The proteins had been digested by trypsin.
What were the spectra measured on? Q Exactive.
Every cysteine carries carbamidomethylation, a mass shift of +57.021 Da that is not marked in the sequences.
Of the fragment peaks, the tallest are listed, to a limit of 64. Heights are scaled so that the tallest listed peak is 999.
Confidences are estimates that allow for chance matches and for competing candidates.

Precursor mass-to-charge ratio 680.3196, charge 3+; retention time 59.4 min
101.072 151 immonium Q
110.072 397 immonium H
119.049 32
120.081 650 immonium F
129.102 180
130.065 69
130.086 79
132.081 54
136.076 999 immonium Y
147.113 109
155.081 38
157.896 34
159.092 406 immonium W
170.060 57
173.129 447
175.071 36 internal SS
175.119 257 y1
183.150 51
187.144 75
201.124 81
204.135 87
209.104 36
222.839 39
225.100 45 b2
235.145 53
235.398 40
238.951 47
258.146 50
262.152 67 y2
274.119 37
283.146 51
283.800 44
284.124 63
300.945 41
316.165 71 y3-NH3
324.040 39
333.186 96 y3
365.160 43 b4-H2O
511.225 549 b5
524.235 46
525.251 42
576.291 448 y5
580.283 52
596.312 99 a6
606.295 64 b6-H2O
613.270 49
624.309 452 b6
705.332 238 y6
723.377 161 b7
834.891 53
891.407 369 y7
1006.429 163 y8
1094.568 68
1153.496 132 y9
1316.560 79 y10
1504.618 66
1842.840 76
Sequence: HSSAQIVYFDWEGWASR
Probability: 0.99
PTMs: none | Molecular formula: C94H127N25O27 | Precursor error: +1.8 ppm | Bonds covered: 12 of 16 | Source protein: Alpha-2-macroglobulin domain-containing protein (TPE_2584, S6A540) | Measured neutral mass: 2037.937 Da | Residues the ladder does not order: H1-S2, S3-Q5, G13-W14